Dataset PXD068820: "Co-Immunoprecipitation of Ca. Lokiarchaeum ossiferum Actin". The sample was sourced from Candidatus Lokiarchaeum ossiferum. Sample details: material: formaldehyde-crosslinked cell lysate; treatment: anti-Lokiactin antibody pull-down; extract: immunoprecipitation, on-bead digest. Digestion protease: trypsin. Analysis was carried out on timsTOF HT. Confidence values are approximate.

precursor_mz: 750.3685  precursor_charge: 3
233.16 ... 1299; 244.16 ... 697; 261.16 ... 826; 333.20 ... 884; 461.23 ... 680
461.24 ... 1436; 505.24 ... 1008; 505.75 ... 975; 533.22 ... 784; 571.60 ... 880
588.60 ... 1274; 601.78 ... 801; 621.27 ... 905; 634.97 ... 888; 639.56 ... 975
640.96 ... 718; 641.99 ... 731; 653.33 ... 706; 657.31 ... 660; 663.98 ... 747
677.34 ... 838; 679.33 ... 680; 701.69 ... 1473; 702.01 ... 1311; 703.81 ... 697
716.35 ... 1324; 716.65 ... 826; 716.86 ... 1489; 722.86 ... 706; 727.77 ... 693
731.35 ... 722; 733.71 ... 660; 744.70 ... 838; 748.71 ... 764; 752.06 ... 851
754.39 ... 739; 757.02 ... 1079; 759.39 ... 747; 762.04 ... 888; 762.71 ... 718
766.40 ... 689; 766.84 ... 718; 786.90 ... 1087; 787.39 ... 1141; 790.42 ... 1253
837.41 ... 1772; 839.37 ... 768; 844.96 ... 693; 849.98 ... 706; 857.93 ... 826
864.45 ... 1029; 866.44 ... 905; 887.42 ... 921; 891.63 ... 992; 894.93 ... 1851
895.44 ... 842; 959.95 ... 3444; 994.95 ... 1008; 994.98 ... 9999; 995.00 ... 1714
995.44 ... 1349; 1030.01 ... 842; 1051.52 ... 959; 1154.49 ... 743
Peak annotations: 233.16 a2, 261.16 b2, 461.24 b4, 657.31 b11-NH3++, 716.35 y12++, 716.86 y12++ 13C, 744.70 parent-NH3+++, 786.90 b13++, 790.42 y7, 837.41 y14++, 857.93 b15++, 894.93 y15++, 994.98 y17++, 1051.52 y18++
Sequences that fit:
  FIAEDLEQNRNEIAAVC(cam)EK: 90%
PTMs: carbamidomethylation on C17
Chemical formula: C95H153N27O34S
Precursor mass error: +1.9 ppm
Matched intensity: 36%
Cleavages seen: 8 of 18
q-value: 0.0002
Protein: Phosphoglycerate kinase (NEF87_004365, A0ABY6HXD5)
Protein's organism: Candidatus Lokiarchaeum